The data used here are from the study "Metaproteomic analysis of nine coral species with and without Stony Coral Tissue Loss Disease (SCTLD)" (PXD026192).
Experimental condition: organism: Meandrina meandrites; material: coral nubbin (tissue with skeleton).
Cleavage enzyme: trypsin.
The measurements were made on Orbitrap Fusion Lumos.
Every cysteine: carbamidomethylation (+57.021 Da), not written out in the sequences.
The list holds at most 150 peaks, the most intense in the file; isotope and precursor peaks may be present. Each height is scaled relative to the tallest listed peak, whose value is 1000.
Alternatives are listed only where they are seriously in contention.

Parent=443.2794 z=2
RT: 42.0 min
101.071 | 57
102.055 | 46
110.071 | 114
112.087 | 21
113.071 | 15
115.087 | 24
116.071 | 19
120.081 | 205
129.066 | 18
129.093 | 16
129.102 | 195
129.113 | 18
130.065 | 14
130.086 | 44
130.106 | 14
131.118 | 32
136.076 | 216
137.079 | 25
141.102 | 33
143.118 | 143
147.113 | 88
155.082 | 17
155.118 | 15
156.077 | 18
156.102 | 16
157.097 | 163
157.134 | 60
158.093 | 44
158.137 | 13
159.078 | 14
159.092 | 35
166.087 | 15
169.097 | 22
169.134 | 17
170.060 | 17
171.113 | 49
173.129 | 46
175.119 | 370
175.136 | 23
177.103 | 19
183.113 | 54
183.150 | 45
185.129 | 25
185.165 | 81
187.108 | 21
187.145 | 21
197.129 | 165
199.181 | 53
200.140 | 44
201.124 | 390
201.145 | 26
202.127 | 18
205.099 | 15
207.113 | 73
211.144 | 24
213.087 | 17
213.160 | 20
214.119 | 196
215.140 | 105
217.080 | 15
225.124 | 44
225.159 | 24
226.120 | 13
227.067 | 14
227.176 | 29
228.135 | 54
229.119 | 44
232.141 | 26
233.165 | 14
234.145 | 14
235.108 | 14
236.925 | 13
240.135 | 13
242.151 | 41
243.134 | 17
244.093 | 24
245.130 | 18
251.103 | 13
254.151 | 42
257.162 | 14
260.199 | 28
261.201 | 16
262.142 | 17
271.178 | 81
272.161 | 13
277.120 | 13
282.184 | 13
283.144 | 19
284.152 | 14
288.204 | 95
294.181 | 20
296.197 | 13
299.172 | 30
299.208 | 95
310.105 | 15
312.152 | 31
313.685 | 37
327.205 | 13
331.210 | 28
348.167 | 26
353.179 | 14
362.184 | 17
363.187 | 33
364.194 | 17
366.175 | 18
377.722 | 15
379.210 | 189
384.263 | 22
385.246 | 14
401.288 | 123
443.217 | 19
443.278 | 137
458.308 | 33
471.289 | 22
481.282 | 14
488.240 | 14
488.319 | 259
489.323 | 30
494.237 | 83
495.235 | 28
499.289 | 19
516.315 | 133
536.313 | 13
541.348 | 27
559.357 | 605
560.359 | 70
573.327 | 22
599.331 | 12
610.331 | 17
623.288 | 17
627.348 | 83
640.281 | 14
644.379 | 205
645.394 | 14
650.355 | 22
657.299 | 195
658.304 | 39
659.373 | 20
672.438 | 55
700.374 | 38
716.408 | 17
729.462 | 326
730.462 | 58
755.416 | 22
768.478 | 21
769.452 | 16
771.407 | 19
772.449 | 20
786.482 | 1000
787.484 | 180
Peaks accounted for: 112.087 [Imm-R-17]; 129.102 [a_2]; 129.113 [Imm-R]; 143.118 [int(GL-28)]; 157.097 [b_2]; 157.134 [int(LA-28)]; 158.093 [y_1-17]; 158.137 [int(LA-28) M+1]; 159.078 [int(AS)]; 171.113 [int(GL)]; 173.129 [int(SL-28)]; 175.119 [y_1]; 183.113 [int(SL-18)]; 185.129 [int(LA)]; 199.181 [int(LI-28)]; 201.124 [int(SL)]; 202.127 [int(SL) M+1]; 214.119 [b_3]; 227.176 [int(LI)]; 228.135 [int(GGL)]; 242.151 [int(GLA)]; 254.151 [int(LAS-18)]; 271.178 [y_2-17]; 272.161 [int(LAS)]; 288.204 [y_2]; 299.172 [int(GGLA)]; 299.208 [a_4]; 327.205 [b_4]; 384.263 [y_3-17]; 385.246 [int(LASL)]; 401.288 [y_3]; 443.278 [prec^2]; 471.289 [y_4-17]; 488.319 [y_4]; 489.323 [y_4 M+1]; 541.348 [y_5-18]; 559.357 [y_5]; 560.359 [y_5 M+1]; 672.438 [y_6]; 729.462 [y_7]; 730.462 [y_7 M+1]; 768.478 [y_8-18]; 769.452 [y_8-17]; 786.482 [y_8]; 787.484 [y_8 M+1]
Peptide call: VGGLASLIR
P(correct): 65%
Alternative assignments: VGAVASLIR, 35%
Precursor neutral mass: 884.544 Da